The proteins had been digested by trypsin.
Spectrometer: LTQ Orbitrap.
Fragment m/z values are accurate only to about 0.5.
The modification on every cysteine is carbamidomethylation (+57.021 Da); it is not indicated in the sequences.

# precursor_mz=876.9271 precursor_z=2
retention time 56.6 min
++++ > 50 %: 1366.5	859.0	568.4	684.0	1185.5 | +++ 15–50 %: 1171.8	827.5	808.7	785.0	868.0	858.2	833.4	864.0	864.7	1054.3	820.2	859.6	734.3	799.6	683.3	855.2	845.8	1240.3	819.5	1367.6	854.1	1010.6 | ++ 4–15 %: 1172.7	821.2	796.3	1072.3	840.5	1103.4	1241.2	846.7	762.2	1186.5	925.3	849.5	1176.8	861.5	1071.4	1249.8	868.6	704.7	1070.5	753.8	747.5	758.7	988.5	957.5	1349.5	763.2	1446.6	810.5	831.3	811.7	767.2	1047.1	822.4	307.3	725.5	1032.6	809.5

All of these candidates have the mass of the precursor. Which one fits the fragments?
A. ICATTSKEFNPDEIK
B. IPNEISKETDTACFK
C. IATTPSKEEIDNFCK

C; IATTPSKEEIDNFCK.

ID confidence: high
Fragment matches: y4 (568.4), y5 (683.3), y11²⁺ (684.0), y12²⁺ (734.3), y13²⁺ (785.0), y6 (796.3), y14²⁺ (820.2), p-H2O²⁺ (868.0), y7 (925.3), b9 (957.5), y8 (1054.3), b10 (1070.5), b11 (1185.5), b11 isotope (1186.5), y11-NH3 (1349.5), y11 (1366.5), y11 isotope (1367.6), b13 (1446.6)